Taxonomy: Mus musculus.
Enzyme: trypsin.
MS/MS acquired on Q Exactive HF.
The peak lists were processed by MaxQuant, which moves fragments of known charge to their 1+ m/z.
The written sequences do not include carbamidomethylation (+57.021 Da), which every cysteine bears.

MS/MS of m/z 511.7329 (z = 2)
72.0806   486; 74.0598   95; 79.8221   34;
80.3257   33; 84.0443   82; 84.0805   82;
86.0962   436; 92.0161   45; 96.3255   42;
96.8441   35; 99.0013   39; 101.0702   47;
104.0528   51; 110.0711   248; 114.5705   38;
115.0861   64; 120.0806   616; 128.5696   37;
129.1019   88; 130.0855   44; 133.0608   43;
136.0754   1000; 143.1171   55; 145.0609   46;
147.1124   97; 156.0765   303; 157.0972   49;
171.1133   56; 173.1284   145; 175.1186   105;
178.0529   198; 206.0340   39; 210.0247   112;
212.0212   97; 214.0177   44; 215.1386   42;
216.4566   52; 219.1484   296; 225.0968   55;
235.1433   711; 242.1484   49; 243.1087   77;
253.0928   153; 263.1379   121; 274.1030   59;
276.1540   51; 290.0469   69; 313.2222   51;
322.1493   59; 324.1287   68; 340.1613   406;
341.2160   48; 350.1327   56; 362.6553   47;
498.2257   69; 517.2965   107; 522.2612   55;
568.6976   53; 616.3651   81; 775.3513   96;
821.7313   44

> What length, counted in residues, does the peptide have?
Residue count: 9.

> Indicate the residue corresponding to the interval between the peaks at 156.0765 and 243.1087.
The match is serine (S): gap 87.0322, residue mass 87.0320.

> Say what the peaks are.
ion	m/z
y1+ +H	156.0765
y2+ +S	243.1087
y3+ +P	340.1613
y5+ +SA	498.2257
b2+ +YV	263.1379
y2-H2O+	225.0968
y3-H2O+	322.1493
a2+	235.1433
internal DSA	274.1030
internal FDS	350.1327
imm. V	72.0806
imm. H	110.0711
imm. F	120.0806
imm. Y	136.0754

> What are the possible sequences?
YVFDSAPSH
Reliability: firm, 98%
Next best: -

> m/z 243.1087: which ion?
m/z 243.1087 is identified as y2+, representing the last 2 residues (SH), charge 1+.

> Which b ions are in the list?
b2.